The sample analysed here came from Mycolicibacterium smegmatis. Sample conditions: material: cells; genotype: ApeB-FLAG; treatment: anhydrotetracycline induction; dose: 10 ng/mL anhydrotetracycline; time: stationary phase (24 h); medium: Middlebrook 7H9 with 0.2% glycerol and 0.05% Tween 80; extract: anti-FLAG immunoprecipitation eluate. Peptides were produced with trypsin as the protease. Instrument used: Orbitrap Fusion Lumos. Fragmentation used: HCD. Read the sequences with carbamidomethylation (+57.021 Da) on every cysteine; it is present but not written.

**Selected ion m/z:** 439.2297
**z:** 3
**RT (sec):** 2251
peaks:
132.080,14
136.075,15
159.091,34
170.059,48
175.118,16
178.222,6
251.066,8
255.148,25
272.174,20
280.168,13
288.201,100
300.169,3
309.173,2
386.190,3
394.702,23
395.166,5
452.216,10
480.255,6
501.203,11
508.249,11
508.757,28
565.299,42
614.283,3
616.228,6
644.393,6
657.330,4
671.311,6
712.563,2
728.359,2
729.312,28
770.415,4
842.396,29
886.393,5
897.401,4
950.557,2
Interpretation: WLLDNDRDLR, confident
Modifications: none
Precursor mass error: -0.6 ppm
Bond coverage: 7 of 9
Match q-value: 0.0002
Source protein: Glycerol kinase (glpK, A0R726)
Residues: 143-152
Species: Mycolicibacterium smegmatis
Peak labels:
ion	m/z
y1	175.118
y2	288.201
y4^2	280.168
y6^2	394.702
y7^2	452.216
y8^2	508.757
y9^2	565.299
b2	300.169
y5-NH3	657.330
y6-NH3^2	386.190
y7-NH3	886.393
a2	272.174
internal DNDR	501.203
immonium W	159.091